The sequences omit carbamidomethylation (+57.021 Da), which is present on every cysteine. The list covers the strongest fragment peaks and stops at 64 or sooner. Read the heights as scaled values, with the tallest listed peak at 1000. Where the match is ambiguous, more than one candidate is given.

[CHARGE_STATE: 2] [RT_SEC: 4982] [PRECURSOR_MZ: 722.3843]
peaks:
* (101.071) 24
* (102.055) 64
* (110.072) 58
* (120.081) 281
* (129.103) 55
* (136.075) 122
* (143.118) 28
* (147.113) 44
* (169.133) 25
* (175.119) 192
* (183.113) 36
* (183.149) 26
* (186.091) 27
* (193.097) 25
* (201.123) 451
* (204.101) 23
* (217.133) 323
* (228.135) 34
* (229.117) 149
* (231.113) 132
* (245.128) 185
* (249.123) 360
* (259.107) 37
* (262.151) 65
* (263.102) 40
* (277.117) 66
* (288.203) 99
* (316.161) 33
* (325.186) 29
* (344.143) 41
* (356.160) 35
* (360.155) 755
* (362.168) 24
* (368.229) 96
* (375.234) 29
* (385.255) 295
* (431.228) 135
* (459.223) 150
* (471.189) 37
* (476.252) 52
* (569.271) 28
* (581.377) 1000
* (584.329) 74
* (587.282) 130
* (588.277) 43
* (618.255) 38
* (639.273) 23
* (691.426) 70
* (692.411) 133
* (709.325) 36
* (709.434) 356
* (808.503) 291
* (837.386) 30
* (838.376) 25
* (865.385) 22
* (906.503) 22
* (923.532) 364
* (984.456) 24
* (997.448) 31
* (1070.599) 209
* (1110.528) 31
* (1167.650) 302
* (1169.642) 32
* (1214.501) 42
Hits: {"EFPFDVQPVPLR": "99%"}
Chemical formula: C69H102N16O18
Backbone bonds with an ion: 9 of 11
Source protein: Axin interactor, dorsalization-associated protein (AIDA, Q96BJ3)
Location: 107-118
Protein's organism: Homo sapiens
Precursor neutral mass: 1442.754 Da
Marked peaks: 101.071: immonium Q | 102.055: a1+ | 120.081: immonium F | 175.119: y1+ | 217.133: internal-FP-CO | 228.135: internal-VQ | 245.128: internal-FP | 249.123: a2+ | 259.107: b2-H2O+ | 263.102: internal-FD | 277.117: b2+ | 288.203: y2+ | 325.186: internal-VQP | 356.160: b3-H2O+ | 360.155: internal-PFD | 368.229: y3-NH3+ | 385.255: y3+ | 459.223: internal-PFDV | 581.377: y5+ | 584.329: y10++ | 587.282: internal-PFDVQ | 618.255: b5-H2O+ | 692.411: y6-NH3+ | 709.434: y6+ | 808.503: y7+ | 906.503: y8-NH3+ | 923.532: y8+ | 1070.599: y9+ | 1167.650: y10+

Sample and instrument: The biological source of the sample is Homo sapiens. The peptides result from digestion with trypsin. Mass spectrometer Q Exactive Plus, fragmentation HCD.